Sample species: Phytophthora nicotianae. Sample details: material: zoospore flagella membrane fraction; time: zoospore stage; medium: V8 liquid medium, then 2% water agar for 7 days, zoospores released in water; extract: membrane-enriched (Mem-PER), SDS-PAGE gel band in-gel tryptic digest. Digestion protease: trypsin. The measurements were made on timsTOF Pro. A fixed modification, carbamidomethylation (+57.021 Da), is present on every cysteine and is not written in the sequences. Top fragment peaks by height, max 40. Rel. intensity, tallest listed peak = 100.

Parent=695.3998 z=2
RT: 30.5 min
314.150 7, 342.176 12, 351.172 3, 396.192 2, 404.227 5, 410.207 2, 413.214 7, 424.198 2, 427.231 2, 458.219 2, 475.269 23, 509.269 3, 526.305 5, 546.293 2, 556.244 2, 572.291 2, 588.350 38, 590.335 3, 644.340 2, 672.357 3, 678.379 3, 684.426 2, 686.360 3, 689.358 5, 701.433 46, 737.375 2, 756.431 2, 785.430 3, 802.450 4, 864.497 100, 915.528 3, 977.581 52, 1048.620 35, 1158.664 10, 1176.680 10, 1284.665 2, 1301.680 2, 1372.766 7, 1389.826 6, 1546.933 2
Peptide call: VNQALYLIATGAR
Probability: 0.99
Elemental formula: C62H104N18O18
Theoretical neutral mass: 1388.7776 Da
Precursor mass error: +5.4 ppm
Intensity explained: 87%
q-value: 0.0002
Neutral mass: 1388.785 Da
Fragment matches:
314.150 int(NQA)
342.176 b3
396.192 b4-NH3
404.227 y4
413.214 b4
427.231 int(NQAL)
475.269 y5
509.269 b5-NH3
526.305 b5
588.350 y6
689.358 b6
701.433 y7
785.430 b7-NH3
802.450 b7
864.497 y8
915.528 b8
977.581 y9
1048.620 y10
1158.664 y11-H2O
1176.680 y11